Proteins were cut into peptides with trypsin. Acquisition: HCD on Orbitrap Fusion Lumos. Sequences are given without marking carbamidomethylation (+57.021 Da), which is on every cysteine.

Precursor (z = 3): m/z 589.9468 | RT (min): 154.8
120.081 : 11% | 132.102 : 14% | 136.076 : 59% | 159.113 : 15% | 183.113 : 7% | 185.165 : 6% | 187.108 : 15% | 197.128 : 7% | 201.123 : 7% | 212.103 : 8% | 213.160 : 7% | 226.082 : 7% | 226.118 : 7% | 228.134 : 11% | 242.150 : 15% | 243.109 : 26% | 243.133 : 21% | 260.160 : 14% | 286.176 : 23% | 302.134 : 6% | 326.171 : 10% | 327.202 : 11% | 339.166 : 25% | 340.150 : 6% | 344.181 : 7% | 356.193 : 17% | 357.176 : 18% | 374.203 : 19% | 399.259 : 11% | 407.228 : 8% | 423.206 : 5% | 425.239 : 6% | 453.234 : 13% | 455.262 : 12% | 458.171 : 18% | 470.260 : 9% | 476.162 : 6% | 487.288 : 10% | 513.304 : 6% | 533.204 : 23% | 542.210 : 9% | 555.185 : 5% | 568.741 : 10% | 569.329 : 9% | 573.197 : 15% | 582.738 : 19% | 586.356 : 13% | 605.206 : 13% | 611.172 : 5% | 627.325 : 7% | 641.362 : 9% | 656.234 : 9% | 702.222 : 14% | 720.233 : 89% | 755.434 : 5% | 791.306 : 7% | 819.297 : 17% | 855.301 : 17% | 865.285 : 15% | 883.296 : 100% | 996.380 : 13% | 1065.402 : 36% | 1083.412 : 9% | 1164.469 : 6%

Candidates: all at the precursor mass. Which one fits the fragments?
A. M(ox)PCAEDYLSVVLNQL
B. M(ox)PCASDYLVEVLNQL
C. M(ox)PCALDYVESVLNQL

A, M(ox)PCAEDYLSVVLNQL. Matched b and y ions: 11 for A, 6 for B and 6 for C.

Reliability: 90%
Alternative assignments: MP(ox)CAEDYLSVVLNQL, probability 10%
Fragment annotation, taking the likeliest candidate:
m/z 132.102: y(1)
m/z 136.076: imm(Y)
m/z 159.113: int SV-28
m/z 183.113: int LS-18
m/z 185.165: int VL-28
m/z 187.108: int SV
m/z 201.123: int LS
m/z 213.160: int VL
m/z 228.134: int LN
m/z 242.150: y(2)-18
m/z 243.109: int NQ
m/z 243.133: y(2)-17
m/z 260.160: y(2)
m/z 286.176: int SVV
m/z 327.202: int VLN
m/z 356.193: y(3)-18
m/z 357.176: y(3)-17
m/z 374.203: y(3)
m/z 399.259: int LSVV
m/z 455.262: int VLNQ
m/z 458.171: int PCAE
m/z 470.260: y(4)-17
m/z 476.162: b(4)
m/z 487.288: y(4)
m/z 569.329: y(5)-17
m/z 573.197: int PCAED
m/z 586.356: y(5)
m/z 605.206: b(5)
m/z 656.234: b(6)-64
m/z 702.222: b(6)-18
m/z 720.233: b(6)
m/z 755.434: y(7)-17
m/z 819.297: b(7)-64
m/z 855.301: a(7)
m/z 865.285: b(7)-18
m/z 883.296: b(7)
m/z 996.380: b(8)
m/z 1065.402: b(9)-18
m/z 1083.412: b(9)
m/z 1164.469: b(10)-18